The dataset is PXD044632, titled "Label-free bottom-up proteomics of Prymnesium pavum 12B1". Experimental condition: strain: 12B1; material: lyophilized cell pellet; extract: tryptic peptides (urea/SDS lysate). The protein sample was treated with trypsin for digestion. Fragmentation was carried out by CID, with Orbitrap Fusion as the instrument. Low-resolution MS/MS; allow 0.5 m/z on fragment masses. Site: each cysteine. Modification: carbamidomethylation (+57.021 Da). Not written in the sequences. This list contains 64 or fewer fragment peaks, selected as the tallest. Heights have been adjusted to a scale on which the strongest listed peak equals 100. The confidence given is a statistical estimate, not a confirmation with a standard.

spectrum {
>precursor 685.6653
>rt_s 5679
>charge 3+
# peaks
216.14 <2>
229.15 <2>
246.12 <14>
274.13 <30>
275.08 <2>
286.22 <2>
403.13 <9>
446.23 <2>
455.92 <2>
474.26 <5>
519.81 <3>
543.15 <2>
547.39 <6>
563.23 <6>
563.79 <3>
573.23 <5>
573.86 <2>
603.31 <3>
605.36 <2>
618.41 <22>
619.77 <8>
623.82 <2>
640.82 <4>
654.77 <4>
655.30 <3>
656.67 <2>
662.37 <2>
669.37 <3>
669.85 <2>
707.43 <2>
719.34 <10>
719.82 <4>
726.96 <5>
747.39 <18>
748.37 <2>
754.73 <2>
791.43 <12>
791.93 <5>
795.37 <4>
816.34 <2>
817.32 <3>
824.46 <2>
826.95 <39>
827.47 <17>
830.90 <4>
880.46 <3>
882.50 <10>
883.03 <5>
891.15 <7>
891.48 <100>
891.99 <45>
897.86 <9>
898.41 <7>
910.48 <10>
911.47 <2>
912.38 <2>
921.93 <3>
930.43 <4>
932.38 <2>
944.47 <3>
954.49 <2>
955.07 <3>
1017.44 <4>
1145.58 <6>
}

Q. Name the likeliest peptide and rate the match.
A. SWEAEDVLSKYEATDIAK
Confidence: 0.99

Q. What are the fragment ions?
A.
m/z 547.39: y5
m/z 618.41: y6
m/z 747.39: y7
m/z 910.48: y8
m/z 519.81: y9++
m/z 563.23: y10++
m/z 619.77: y11++
m/z 669.37: y12++
m/z 726.96: y13++
m/z 791.43: y14++
m/z 826.95: y15++
m/z 891.48: y16++
m/z 274.13: b2
m/z 403.13: b3
m/z 474.26: b4
m/z 603.31: b5
m/z 817.32: b7
m/z 930.43: b8
m/z 1017.44: b9
m/z 1145.58: b10
m/z 573.23: b10++
m/z 654.77: b11++
m/z 719.34: b12++
m/z 955.07: b17++
m/z 882.50: y16-H2O++
m/z 246.12: a2
m/z 748.37: y7 iso1
m/z 911.47: y8 iso1

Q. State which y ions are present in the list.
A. y5, y6, y7, y8, y9, y10, y11, y12, y13, y14, y15 and y16.

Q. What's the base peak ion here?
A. Assignment for m/z 891.48: y16++, i.e. the last 16 residues (EAEDVLSKYEATDIAK), charge 2+.